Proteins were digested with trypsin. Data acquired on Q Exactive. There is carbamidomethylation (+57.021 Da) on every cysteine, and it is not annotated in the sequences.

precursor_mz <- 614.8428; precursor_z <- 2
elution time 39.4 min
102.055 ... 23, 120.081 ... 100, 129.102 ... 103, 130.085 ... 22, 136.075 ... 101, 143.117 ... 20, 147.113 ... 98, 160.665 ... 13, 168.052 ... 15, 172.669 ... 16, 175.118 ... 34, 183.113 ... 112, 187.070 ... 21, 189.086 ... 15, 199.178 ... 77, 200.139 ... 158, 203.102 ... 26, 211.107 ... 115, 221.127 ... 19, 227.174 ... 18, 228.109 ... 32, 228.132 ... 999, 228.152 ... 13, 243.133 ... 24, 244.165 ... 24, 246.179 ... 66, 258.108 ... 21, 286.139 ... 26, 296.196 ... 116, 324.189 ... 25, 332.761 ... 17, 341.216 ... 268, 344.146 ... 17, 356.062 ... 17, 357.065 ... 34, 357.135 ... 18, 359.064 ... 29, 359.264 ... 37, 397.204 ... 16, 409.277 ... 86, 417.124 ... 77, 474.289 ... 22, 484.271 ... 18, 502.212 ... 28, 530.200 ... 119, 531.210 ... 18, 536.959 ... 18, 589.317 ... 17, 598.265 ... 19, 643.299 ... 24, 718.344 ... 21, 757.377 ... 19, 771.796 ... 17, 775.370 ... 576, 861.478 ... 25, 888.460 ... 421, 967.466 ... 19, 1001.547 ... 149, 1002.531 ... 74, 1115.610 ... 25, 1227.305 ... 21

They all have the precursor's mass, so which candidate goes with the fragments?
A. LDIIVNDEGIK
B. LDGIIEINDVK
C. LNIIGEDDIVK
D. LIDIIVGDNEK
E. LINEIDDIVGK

Chosen: C (LNIIGEDDIVK). The counts of b and y ions that match are 2 for A, 4 for B, 10 for C, 3 for D and 5 for E.

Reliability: high
Assignments:
ion	m/z
imm(E)	102.055
y1-H2O	129.102
y1-NH3	130.085
y1	147.113
int(GE)	187.070
int(II-CO)	199.178
a2	200.139
b2-NH3	211.107
int(II)	227.174
b2	228.132
y2	246.179
b3-NH3	324.189
b3	341.216
y3	359.264
int(GEDD)	417.124
y4	474.289
y5	589.317
y7-H2O	757.377
y7	775.370
y8	888.460
y9	1001.547